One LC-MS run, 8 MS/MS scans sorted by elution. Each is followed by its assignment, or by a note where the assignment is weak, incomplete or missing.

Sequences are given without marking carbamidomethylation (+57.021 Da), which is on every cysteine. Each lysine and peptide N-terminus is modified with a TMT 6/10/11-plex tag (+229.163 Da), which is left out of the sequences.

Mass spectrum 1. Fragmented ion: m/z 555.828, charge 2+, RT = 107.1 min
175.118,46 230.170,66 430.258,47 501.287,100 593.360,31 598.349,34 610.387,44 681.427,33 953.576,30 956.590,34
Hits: {"AEAPPLQR": 0.85}
Modifications: only the fixed ones
Protein match: Interferon-inducible double-stranded RNA-dependent protein kinase activator A (Prkra, Q9WTX2)
Peak annotations:
175.118,46(y1) 230.170,66(whole tag) 430.258,47(b2) 501.287,100(b3) 593.360,31(y5-17) 598.349,34(b4) 610.387,44(y5) 681.427,33(y6) 953.576,30(unknown) 956.590,34(unknown)

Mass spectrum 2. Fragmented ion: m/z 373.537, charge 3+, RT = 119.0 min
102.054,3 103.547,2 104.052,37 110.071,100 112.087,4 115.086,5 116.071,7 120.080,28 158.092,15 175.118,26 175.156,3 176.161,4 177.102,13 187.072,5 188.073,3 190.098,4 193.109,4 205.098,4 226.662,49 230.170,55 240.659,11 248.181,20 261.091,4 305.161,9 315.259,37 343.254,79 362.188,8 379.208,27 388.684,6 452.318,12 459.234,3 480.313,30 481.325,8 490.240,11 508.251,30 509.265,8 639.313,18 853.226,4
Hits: {"LHMEGFR": 0.99}
Modifications: only the fixed ones
Protein match: Protein lin-28 homolog A (Lin28a, Q8K3Y3)
Peak annotations:
102.054,3(immonium E) 103.547,2(unknown) 104.052,37(immonium M) 110.071,100(immonium H) 112.087,4(immonium R-17) 115.086,5(unknown) 116.071,7(unknown) 120.080,28(immonium F) 158.092,15(y1-17) 175.118,26(y1) 175.156,3(unknown) 176.161,4(unknown) 177.102,13(GF-28 internal) 187.072,5(EG internal) 188.073,3(unknown) 190.098,4(unknown) 193.109,4(unknown) 205.098,4(GF internal) 226.662,49(unknown) 230.170,55(whole tag) 240.659,11(b2(2+)) 248.181,20(unknown) 261.091,4(ME internal) 305.161,9(y2-17) 315.259,37(a1) 343.254,79(b1) 362.188,8(unknown) 379.208,27(y3) 388.684,6(unknown) 452.318,12(a2) 459.234,3(unknown) 480.313,30(b2) 481.325,8(b2 13C) 490.240,11(y4-18) 508.251,30(y4) 509.265,8(unknown) 639.313,18(unknown) 853.226,4(unknown)

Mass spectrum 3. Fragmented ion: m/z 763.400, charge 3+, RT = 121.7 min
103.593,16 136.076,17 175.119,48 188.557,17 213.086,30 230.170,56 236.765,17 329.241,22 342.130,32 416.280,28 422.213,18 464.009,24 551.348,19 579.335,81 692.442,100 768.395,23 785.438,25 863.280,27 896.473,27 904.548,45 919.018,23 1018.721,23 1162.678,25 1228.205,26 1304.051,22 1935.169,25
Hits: {"VSYIPDEQITQGPENGRR": 0.90}
Modifications: only the fixed ones
Protein match: Insulin-like growth factor 2 mRNA-binding protein 1 (Igf2bp1, O88477)
Peak annotations:
103.593,16(unknown) 136.076,17(immonium Y) 175.119,48(y1) 188.557,17(unknown) 213.086,30(PD internal) 230.170,56(whole tag) 236.765,17(unknown) 329.241,22(b1) 342.130,32(PDE internal) 416.280,28(b2) 422.213,18(unknown) 464.009,24(unknown) 551.348,19(a3) 579.335,81(b3) 692.442,100(b4) 768.395,23(y7-17) 785.438,25(y7) 863.280,27(unknown) 896.473,27(y8-17) 904.548,45(unknown) 919.018,23(unknown) 1018.721,23(unknown) 1162.678,25(unknown) 1228.205,26(unknown) 1304.051,22(unknown) 1935.169,25(unknown)

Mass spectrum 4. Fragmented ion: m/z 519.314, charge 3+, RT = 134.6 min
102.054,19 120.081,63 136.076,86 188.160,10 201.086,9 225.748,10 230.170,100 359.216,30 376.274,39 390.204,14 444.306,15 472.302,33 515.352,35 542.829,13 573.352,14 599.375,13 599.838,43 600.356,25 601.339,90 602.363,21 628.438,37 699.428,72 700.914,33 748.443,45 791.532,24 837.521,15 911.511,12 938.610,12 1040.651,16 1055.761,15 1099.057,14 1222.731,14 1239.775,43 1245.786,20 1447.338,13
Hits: {"ELEFYLRK": 0.80}
Peak annotations:
102.054,19(immonium E) 120.081,63(immonium F) 136.076,86(immonium Y) 188.160,10(unknown) 201.086,9(unknown) 225.748,10(unknown) 230.170,100(whole tag) 359.216,30(b1) 376.274,39(y1) 390.204,14(LEF internal) 444.306,15(a2) 472.302,33(b2) 515.352,35(y2-17) 542.829,13(y6(2+)) 573.352,14(a3) 599.375,13(y7(2+)) 599.838,43(unknown) 600.356,25(unknown) 601.339,90(b3) 602.363,21(unknown) 628.438,37(y3-17) 699.428,72(unknown) 700.914,33(unknown) 748.443,45(b4) 791.532,24(y4-17) 837.521,15(unknown) 911.511,12(b5) 938.610,12(y5-17) 1040.651,16(unknown) 1055.761,15(unknown) 1099.057,14(unknown) 1222.731,14(unknown) 1239.775,43(unknown) 1245.786,20(unknown) 1447.338,13(unknown)

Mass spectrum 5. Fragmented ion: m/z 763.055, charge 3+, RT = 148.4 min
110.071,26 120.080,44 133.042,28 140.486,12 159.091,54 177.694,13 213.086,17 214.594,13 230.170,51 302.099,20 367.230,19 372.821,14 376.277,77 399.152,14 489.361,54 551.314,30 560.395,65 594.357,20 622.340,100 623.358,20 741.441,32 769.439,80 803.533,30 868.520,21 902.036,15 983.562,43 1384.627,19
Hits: {"TGYAFVDCPDEGWALK": 0.90}
Modifications: only the fixed ones
Protein match: Insulin-like growth factor 2 mRNA-binding protein 3 (Igf2bp3, Q9CPN8)
Peak annotations:
110.071,26(unknown) 120.080,44(immonium F) 133.042,28(immonium C(cam)) 140.486,12(unknown) 159.091,54(immonium W) 177.694,13(unknown) 213.086,17(PD internal) 214.594,13(unknown) 230.170,51(whole tag) 302.099,20(DEG internal) 367.230,19(unknown) 372.821,14(unknown) 376.277,77(y1) 399.152,14(PDEG internal) 489.361,54(y2) 551.314,30(b3) 560.395,65(y3) 594.357,20(unknown) 622.340,100(b4) 623.358,20(unknown) 741.441,32(unknown) 769.439,80(unknown) 803.533,30(unknown) 868.520,21(unknown) 902.036,15(unknown) 983.562,43(unknown) 1384.627,19(unknown)

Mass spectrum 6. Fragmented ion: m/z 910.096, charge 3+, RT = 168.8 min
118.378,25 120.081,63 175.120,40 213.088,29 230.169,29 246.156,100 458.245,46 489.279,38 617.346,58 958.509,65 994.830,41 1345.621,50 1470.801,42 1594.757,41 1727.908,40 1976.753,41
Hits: {"VCQPDEVTQIFFGFEDEPDAR": 0.90}
Modifications: only the fixed ones
Protein match: NFX1-type zinc finger-containing protein 1 (Znfx1, Q8R151)
Peak annotations:
118.378,25(unknown) 120.081,63(immonium F) 175.120,40(y1) 213.088,29(PD internal) 230.169,29(unknown) 246.156,100(y2) 458.245,46(y4) 489.279,38(b2) 617.346,58(b3) 958.509,65(unknown) 994.830,41(unknown) 1345.621,50(unknown) 1470.801,42(unknown) 1594.757,41(unknown) 1727.908,40(unknown) 1976.753,41(unknown)

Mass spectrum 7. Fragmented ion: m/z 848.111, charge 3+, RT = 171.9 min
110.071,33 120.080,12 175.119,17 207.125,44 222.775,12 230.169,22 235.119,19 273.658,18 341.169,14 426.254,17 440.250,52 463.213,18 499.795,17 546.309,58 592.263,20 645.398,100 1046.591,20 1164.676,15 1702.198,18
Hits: {"STQVPHFLLEDLLLDECGAR": 0.90}
Modifications: only the fixed ones
Protein match: ATP-dependent RNA helicase DHX29 (Dhx29, Q6PGC1)
Peak annotations:
110.071,33(immonium H) 120.080,12(immonium F) 175.119,17(y1) 207.125,44(PH-28 internal) 222.775,12(unknown) 230.169,22(whole tag) 235.119,19(PH internal) 273.658,18(unknown) 341.169,14(unknown) 426.254,17(unknown) 440.250,52(b6(2+)) 463.213,18(y4) 499.795,17(unknown) 546.309,58(b3) 592.263,20(y5) 645.398,100(b4) 1046.591,20(unknown) 1164.676,15(unknown) 1702.198,18(unknown)

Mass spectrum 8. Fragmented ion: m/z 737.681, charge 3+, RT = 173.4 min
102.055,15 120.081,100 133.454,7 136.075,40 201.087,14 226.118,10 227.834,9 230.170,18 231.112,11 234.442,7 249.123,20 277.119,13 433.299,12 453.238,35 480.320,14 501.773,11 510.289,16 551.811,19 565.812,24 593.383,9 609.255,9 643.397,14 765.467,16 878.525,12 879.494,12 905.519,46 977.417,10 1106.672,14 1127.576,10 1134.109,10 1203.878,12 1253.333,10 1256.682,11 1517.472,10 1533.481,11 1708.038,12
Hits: {"IHYFDPQYFEFEFEA": 0.90}
Modifications: only the fixed ones
Protein match: Eukaryotic translation initiation factor 3 subunit I (Eif3i, Q9QZD9)
Peak annotations:
102.055,15(immonium E) 120.081,100(immonium F) 133.454,7(unknown) 136.075,40(immonium Y) 201.087,14(y2-18) 226.118,10(PQ internal) 227.834,9(unknown) 230.170,18(whole tag) 231.112,11(unknown) 234.442,7(unknown) 249.123,20(FE-28 internal) 277.119,13(FE internal) 433.299,12(unknown) 453.238,35(b5(2+)) 480.320,14(b2) 501.773,11(b6(2+)) 510.289,16(unknown) 551.811,19(unknown) 565.812,24(b7(2+)) 593.383,9(unknown) 609.255,9(unknown) 643.397,14(b3) 765.467,16(unknown) 878.525,12(unknown) 879.494,12(unknown) 905.519,46(b5) 977.417,10(unknown) 1106.672,14(unknown) 1127.576,10(unknown) 1134.109,10(unknown) 1203.878,12(unknown) 1253.333,10(unknown) 1256.682,11(unknown) 1517.472,10(unknown) 1533.481,11(unknown) 1708.038,12(unknown)

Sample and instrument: The biological material was derived from Mus musculus. 4xS1m aptamer RNA affinity pulldown from cryomilled lysates, RNase A elution, reduction/alkylation, trypsin digestion, C18 desalting, TMT 6plex labelling; nano-UPLC C18 180 min gradient, Orbitrap Elite data-dependent top-15 HCD. Experimental condition: strain: FVB; material: embryo lysate; time: embryonic day 11.5; extract: 4xS1m aptamer RNA pulldown, RNase A eluate. The proteins underwent trypsin digestion. Peptides were fragmented with HCD and the spectra were recorded on LTQ Orbitrap Elite.